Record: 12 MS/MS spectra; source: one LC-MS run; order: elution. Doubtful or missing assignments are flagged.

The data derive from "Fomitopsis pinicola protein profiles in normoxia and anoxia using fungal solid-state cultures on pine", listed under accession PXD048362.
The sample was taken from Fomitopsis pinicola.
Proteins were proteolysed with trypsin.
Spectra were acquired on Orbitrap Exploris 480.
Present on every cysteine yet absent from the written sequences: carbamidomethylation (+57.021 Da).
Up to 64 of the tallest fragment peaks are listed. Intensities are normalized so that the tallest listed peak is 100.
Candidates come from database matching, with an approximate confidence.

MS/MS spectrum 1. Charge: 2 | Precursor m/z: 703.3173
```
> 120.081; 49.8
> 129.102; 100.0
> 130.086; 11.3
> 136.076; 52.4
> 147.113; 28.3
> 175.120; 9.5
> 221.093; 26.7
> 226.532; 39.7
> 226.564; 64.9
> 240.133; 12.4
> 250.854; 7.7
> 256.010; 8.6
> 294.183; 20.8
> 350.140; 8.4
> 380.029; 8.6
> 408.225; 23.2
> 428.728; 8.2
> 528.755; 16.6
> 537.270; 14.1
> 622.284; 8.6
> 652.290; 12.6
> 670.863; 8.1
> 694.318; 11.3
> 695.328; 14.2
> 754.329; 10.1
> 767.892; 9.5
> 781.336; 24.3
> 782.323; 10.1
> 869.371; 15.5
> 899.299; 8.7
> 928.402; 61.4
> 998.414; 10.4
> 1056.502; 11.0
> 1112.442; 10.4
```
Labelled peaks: y(1) = 147.11 | y(2) = 294.18 | y(3) = 408.23 | y(4) = 537.27 | y(5) = 652.29 | y(6) = 781.34 | y(7) = 928.40 | y(8) = 1056.50 | y(8)^2 = 528.76 | b(2) = 221.09 | b(3) = 350.14 | b(7) = 869.37 | b(8) = 998.41 | b(9) = 1112.44 | y(1)-18 = 129.10 | y(1)-17 = 130.09 | precursor-18^2 = 694.32 | imm(F) = 120.08 | imm(Y) = 136.08
Proposed sequence: YGEKFEDENFK
Match confidence: 99%
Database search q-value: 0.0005

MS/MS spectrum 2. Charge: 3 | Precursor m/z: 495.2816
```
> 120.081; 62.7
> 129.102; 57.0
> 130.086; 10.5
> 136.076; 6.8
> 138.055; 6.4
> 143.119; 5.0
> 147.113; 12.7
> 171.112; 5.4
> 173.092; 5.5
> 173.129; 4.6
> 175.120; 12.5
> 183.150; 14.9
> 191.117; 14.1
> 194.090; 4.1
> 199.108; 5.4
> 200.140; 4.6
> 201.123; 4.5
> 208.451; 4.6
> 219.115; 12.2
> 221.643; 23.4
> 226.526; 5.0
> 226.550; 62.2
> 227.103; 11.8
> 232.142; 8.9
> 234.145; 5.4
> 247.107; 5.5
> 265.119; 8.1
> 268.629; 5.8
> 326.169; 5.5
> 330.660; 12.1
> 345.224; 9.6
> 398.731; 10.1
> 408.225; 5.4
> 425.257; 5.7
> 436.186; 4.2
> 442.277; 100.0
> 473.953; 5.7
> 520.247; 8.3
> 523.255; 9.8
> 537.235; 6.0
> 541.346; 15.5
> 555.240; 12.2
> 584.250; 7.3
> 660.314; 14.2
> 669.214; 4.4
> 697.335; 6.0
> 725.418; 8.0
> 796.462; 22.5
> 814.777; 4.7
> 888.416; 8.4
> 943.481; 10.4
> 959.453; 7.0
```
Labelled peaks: y(1) = 175.12 | y(2) = 232.14 | y(3) = 345.22 | y(4) = 442.28 | y(4)^2 = 221.64 | y(5) = 541.35 | b(7) = 725.42 | b(8) = 796.46 | b(8)^2 = 398.73 | b(9) = 943.48 | y(4)-17 = 425.26 | internal PID = 326.17
Proposed sequence: TGIKPIDAM(+15.99)VPIGR
Match confidence: 99%
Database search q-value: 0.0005

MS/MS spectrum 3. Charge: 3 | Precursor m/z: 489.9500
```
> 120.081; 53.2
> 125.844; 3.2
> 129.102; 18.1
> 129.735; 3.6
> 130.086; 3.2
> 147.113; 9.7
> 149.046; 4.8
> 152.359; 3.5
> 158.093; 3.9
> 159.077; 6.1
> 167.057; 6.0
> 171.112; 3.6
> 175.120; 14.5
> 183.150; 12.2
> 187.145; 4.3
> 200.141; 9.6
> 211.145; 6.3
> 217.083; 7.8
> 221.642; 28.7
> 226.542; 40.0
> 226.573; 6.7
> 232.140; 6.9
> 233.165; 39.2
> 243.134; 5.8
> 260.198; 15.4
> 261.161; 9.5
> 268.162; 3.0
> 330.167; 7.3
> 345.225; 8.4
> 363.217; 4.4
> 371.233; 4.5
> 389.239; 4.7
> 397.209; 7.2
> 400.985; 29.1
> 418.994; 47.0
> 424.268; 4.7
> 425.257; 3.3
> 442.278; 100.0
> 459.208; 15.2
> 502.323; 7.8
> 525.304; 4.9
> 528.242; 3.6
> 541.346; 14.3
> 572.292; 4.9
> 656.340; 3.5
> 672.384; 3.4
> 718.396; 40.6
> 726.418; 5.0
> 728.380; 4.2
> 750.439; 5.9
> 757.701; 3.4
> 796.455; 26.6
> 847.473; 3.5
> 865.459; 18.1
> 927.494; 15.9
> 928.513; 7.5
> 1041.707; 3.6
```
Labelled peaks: y(1) = 175.12 | y(2) = 232.14 | y(3) = 345.23 | y(4) = 442.28 | y(4)^2 = 221.64 | y(5) = 541.35 | y(6) = 672.38 | b(2) = 159.08 | b(7)^2 = 363.22 | b(8) = 796.46 | b(9) = 927.49 | y(1)-17 = 158.09 | y(4)-18 = 424.27 | y(4)-17 = 425.26 | internal PIDA = 397.21
Proposed sequence: TGIKPIDAMVPIGR
Match confidence: 99%
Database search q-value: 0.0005

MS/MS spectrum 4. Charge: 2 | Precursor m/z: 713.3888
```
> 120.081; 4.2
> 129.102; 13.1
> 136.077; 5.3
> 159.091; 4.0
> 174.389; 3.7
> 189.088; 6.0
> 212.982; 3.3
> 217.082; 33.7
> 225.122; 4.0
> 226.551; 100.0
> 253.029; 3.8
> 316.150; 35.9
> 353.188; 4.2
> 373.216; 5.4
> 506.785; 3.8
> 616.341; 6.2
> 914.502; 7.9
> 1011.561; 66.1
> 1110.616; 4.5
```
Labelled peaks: y(5) = 616.34 | y(8) = 914.50 | y(9) = 1011.56 | y(10) = 1110.62 | b(2) = 217.08 | b(3) = 316.15 | a(2) = 189.09
Proposed sequence: SEVVPANILQ(+0.98)AQR
Match confidence: 45%
Lower-ranked matches: SEVVPANILQAQ(+0.98)R, probability 45%
Same sequence; the site is what is uncertain.

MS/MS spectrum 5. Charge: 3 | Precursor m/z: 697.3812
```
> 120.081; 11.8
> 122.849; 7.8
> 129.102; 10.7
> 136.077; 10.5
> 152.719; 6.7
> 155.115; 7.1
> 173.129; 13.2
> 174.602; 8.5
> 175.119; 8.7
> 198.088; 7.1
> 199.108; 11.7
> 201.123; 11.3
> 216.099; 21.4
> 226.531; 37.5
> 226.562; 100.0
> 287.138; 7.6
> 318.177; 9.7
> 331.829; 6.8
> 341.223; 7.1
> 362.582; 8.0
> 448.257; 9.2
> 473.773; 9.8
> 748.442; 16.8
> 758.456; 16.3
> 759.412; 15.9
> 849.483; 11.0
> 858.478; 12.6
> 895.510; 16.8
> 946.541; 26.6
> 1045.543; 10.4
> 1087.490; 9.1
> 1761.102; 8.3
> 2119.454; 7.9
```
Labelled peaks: y(3) = 318.18 | y(7) = 748.44 | y(8) = 849.48 | y(9) = 946.54 | y(9)^2 = 473.77 | b(2) = 216.10 | b(3) = 287.14 | b(10) = 1045.54 | y(1)-18 = 129.10 | b(2)-18 = 198.09 | imm(F) = 120.08
Proposed sequence: NTAPFKGTVEVPTGLFINGK
Match confidence: 90%
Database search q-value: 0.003

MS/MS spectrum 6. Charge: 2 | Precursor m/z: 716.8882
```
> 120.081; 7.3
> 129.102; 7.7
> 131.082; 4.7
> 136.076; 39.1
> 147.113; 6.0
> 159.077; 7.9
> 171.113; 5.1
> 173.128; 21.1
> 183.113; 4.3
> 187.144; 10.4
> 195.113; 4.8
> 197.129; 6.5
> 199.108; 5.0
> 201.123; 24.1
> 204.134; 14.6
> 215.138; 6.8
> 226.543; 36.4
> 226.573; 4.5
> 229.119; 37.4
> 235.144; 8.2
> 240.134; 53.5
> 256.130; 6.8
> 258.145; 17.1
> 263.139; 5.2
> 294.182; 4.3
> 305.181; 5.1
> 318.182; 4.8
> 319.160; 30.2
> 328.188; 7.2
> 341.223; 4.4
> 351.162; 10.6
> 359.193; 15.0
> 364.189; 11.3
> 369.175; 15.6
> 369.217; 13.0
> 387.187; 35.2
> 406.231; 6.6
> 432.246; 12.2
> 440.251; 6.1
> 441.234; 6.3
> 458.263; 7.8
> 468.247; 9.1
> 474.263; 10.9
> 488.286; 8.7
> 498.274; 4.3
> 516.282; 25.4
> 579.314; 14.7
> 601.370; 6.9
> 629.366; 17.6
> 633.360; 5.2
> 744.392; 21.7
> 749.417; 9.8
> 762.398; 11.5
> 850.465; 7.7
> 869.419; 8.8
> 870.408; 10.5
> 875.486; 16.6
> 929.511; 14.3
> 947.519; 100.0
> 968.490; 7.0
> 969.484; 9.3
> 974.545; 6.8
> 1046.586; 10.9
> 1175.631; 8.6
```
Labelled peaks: y(1) = 147.11 | y(2) = 204.13 | y(3) = 319.16 | y(4) = 432.25 | y(5) = 579.31 | y(7) = 749.42 | y(8) = 850.47 | y(9) = 947.52 | y(9)^2 = 474.26 | y(10) = 1046.59 | y(11) = 1175.63 | b(2) = 159.08 | b(3) = 258.15 | b(4) = 387.19 | y(1)-18 = 129.10 | y(9)-18 = 929.51 | b(3)-18 = 240.13 | b(4)-18 = 369.18 | b(5)-18 = 468.25 | a(2) = 131.08 | a(4) = 359.19 | internal GL = 171.11 | internal TV-28 = 173.13 | internal TV-18 = 183.11 | internal VP = 197.13 | internal PT = 199.11 | internal TV = 201.12 | internal VE = 229.12 | internal PTG = 256.13 | internal GLF = 318.18 | internal VEV = 328.19 | internal PTGLF = 516.28 | internal PTGLFI = 629.37 | imm(F) = 120.08
Proposed sequence: GTVEVPTGLFIN(+0.98)GK
Match confidence: 99%
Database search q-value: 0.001

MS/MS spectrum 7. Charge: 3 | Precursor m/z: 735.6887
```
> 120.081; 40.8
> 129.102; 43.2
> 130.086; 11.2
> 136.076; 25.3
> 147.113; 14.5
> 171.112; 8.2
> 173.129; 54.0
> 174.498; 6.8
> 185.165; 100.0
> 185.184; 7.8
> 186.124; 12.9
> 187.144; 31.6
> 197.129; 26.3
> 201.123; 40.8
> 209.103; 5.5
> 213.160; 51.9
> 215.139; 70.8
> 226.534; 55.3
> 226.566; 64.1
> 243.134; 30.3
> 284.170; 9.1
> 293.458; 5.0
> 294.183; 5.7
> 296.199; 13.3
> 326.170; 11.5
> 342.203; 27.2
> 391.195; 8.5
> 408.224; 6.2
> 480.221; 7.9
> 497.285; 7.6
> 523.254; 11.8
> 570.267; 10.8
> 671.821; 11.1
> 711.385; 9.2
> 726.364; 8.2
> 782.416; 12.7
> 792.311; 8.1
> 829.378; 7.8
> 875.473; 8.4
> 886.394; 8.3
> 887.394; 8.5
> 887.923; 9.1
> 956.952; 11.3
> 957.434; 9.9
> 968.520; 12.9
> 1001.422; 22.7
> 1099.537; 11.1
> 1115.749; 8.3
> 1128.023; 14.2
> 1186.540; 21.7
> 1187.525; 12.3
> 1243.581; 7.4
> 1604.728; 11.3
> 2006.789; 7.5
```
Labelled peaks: y(1) = 147.11 | y(2) = 284.17 | y(5) = 497.29 | y(7) = 711.39 | y(8) = 782.42 | y(10) = 968.52 | y(11) = 1099.54 | b(2) = 201.12 | y(1)-18 = 129.10 | y(1)-17 = 130.09 | b(3)-18 = 296.20 | a(2) = 173.13
Proposed sequence: TVLGGGCSEMLMSVAVDAAAHK selected as M+1
Match confidence: 90%
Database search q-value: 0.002

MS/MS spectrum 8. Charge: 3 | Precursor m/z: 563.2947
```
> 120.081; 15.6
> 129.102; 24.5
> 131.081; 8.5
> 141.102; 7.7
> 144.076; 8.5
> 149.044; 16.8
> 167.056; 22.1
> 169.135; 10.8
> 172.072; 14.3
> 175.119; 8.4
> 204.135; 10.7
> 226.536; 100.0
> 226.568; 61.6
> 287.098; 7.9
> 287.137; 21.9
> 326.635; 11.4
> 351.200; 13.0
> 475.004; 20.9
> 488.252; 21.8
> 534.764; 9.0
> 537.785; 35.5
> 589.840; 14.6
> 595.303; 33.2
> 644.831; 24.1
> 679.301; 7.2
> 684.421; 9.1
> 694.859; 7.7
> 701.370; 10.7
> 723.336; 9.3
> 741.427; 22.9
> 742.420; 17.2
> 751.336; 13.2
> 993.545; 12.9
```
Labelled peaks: y(1) = 175.12 | y(7) = 741.43 | y(11)^2 = 595.30 | y(12)^2 = 644.83 | y(13)^2 = 701.37 | b(3) = 287.14 | b(7) = 751.34 | a(2) = 131.08 | a(7) = 723.34
Proposed sequence: TGQIVDVPVGPELLGR with a calcium ion in place of two protons (+37.947 Da); the site is not settled
Match confidence: 40%

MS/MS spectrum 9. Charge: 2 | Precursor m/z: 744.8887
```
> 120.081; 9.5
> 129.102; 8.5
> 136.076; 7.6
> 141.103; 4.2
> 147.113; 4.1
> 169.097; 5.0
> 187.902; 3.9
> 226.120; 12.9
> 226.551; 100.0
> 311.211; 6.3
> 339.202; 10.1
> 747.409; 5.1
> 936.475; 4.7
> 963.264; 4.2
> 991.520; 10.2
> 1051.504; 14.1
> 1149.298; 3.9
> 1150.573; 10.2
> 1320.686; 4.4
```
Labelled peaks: y(8) = 936.48 | y(9) = 1051.50 | y(10) = 1150.57 | y(12) = 1320.69 | b(2) = 169.10 | b(3) = 226.12 | b(4) = 339.20 | a(2) = 141.10 | imm(F) = 120.08
Proposed sequence: PAGLVDTAFEELAR
Match confidence: 90%
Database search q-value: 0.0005

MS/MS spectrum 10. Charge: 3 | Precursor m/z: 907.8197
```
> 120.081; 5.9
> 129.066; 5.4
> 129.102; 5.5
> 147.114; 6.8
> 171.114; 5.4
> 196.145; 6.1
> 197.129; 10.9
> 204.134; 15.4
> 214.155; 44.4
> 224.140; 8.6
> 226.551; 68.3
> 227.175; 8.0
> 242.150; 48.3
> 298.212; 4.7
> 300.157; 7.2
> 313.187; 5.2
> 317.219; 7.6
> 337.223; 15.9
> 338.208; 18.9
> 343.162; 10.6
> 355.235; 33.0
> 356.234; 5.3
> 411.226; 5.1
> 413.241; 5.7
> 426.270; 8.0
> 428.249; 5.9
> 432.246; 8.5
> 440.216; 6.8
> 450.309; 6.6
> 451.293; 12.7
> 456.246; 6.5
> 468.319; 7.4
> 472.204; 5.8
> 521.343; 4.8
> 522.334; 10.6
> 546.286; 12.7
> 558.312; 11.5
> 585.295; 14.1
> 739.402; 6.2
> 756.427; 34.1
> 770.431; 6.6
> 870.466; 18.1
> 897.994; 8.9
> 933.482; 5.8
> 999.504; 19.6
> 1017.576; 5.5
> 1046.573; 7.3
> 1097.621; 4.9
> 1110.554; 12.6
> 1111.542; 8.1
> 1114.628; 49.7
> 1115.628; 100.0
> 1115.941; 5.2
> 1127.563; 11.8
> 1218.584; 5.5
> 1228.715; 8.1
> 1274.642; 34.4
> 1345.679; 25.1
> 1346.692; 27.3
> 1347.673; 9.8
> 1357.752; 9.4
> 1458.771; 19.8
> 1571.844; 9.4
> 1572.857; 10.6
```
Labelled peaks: y(1) = 147.11 | y(3) = 317.22 | y(4) = 432.25 | y(12) = 1218.58 | b(8) = 933.48 | b(9) = 1046.57 | b(15) = 1572.86 | y(1)-18 = 129.10
Proposed sequence: YISKPACIILAVTAANTDLANSDGLK selected as M+2
Match confidence: 60%
Lower-ranked matches: VEGNFGFKDQWLALLWIRDNIGK selected as M+2, probability 10%
Different peptides fit this precursor.

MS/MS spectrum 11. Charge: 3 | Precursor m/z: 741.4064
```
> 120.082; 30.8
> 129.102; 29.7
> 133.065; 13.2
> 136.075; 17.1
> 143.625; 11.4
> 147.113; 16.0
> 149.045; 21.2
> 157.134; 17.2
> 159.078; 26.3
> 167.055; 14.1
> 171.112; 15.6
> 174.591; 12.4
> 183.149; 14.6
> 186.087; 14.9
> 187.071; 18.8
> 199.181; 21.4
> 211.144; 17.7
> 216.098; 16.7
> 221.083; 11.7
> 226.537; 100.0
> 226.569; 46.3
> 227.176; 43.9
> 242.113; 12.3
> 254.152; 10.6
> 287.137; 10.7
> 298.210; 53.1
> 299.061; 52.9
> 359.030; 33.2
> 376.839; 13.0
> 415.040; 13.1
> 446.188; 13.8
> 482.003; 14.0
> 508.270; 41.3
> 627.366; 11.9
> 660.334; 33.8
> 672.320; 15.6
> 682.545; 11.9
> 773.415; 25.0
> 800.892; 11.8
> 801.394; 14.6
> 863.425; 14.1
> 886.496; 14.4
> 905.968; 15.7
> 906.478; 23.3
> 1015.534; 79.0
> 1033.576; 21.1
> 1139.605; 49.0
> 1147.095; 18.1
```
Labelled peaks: y(1) = 147.11 | y(10) = 1139.61 | y(15)^2 = 800.89 | y(17)^2 = 905.97 | b(2) = 227.18 | b(3) = 298.21 | y(1)-18 = 129.10 | a(2) = 199.18 | imm(F) = 120.08 | y(15)^2+i = 801.39
Proposed sequence: LLALPLTSASDPMSGFFGIRK selected as M+1
Match confidence: 85%
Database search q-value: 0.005

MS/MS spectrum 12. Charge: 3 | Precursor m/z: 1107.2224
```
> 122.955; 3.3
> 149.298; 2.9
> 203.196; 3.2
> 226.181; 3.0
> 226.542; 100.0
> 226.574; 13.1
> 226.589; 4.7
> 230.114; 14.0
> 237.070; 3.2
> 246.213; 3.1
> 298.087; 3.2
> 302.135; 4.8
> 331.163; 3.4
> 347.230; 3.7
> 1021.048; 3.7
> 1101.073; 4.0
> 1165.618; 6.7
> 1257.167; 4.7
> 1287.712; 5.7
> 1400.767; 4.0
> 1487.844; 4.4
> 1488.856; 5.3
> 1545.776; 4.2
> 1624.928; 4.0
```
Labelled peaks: y(3) = 347.23 | y(15) = 1287.71 | y(17) = 1487.84 | y(18) = 1624.93 | y(23)^2 = 1101.07 | y(26)^2 = 1257.17 | b(2) = 230.11 | b(3) = 331.16 | internal TEA = 302.14 | y(17)+i = 1488.86
Proposed sequence: TQTEACDALQGFQMIHSLGGGTGAGLGSLLLSK selected as M+1
Match confidence: 90%
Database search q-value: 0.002